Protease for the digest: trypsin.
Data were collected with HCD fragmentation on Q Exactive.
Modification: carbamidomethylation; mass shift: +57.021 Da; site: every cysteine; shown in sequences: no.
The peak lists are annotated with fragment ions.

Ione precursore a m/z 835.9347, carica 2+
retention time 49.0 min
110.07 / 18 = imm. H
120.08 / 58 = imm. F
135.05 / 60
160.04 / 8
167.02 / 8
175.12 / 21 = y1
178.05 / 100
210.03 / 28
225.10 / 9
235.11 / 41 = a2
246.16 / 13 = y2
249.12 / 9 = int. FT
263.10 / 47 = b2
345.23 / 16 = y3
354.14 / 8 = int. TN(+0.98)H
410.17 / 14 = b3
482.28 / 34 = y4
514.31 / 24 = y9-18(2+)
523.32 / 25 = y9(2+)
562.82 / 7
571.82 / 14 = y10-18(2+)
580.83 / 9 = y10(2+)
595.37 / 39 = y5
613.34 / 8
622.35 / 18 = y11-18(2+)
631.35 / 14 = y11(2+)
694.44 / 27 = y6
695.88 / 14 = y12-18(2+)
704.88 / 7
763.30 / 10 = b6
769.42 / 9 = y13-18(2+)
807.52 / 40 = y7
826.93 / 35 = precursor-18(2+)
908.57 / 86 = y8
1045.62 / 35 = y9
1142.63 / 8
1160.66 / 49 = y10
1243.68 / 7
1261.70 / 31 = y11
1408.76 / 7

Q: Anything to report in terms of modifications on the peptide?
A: Yes. Present: deamidation on N5.

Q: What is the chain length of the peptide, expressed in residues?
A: The peptide has 14 residues.

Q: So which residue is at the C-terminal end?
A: R, that is, arginine.

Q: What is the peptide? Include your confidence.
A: DFFTN(+0.98)HTLVLHVAR
Confidence: 0.99

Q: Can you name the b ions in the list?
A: b2, b3 and b6.

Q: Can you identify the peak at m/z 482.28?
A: Ion y4 is the peak at m/z 482.28: the last 4 residues (HVAR), charge 1+.

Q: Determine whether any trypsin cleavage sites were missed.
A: It has none.